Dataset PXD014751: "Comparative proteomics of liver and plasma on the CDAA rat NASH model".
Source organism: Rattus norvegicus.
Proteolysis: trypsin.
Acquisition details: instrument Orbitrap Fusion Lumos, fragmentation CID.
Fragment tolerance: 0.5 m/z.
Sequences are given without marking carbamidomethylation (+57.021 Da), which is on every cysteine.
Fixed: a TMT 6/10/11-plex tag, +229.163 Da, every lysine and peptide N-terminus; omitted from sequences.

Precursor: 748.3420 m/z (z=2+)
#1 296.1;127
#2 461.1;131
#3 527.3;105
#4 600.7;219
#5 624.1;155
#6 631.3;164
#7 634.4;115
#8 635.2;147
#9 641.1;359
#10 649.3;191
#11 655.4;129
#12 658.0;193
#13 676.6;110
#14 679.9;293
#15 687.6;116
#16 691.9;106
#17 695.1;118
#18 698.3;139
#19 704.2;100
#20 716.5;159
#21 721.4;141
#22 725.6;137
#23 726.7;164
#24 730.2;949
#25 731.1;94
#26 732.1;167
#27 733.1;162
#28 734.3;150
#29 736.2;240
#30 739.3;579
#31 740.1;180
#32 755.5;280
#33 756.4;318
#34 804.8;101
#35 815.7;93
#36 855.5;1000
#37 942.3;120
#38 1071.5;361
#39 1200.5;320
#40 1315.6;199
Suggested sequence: FDYTVSEENY (confidence 99%)
Modifications: only the fixed ones
Theoretical neutral mass: 1494.6717 Da
Precursor error: -1.5 ppm
Share of listed intensity explained: 39%
Cleavages seen: 6 of 9
Source protein: Glucosamine 6-phosphate N-acetyltransferase (Gnpnat1, A6KDZ8)
Assignments:
#1 296.1;127 y2+
#2 461.1;131 none
#3 527.3;105 none
#4 600.7;219 none
#5 624.1;155 y5-NH3+
#6 631.3;164 none
#7 634.4;115 none
#8 635.2;147 none
#9 641.1;359 y5+
#10 649.3;191 none
#11 655.4;129 b3+
#12 658.0;193 none
#13 676.6;110 none
#14 679.9;293 none
#15 687.6;116 none
#16 691.9;106 none
#17 695.1;118 none
#18 698.3;139 none
#19 704.2;100 none
#20 716.5;159 none
#21 721.4;141 none
#22 725.6;137 none
#23 726.7;164 none
#24 730.2;949 none
#25 731.1;94 none
#26 732.1;167 none
#27 733.1;162 none
#28 734.3;150 none
#29 736.2;240 none
#30 739.3;579 prec-H2O++
#31 740.1;180 none
#32 755.5;280 none
#33 756.4;318 b4+
#34 804.8;101 none
#35 815.7;93 none
#36 855.5;1000 b5+
#37 942.3;120 b6+
#38 1071.5;361 b7+
#39 1200.5;320 b8+
#40 1315.6;199 none